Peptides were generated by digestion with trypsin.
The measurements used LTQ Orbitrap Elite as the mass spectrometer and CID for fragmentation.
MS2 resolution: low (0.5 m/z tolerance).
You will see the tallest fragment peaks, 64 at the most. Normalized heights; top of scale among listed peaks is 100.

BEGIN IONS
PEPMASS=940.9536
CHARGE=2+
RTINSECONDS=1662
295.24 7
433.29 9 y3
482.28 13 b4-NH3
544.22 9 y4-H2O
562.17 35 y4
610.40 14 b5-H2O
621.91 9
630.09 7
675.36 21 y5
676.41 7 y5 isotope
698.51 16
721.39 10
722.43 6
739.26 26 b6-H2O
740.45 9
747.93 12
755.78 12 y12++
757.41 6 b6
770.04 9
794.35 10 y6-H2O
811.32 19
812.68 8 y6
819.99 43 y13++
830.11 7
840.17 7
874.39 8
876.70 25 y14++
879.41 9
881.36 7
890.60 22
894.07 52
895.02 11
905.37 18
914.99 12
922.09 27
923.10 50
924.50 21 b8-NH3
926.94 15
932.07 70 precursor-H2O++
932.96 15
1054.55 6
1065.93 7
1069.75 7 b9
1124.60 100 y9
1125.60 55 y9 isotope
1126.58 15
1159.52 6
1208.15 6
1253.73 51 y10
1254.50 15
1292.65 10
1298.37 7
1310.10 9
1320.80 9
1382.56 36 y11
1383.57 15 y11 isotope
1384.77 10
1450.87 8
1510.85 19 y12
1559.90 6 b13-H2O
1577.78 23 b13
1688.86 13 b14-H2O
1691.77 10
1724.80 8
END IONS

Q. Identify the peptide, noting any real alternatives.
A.
1. EIKQEEPSQHIEEER (confidence 0.99)

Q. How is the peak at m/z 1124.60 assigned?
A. m/z 1124.60 = y9; the last 9 residues (PSQHIEEER), charge 1+.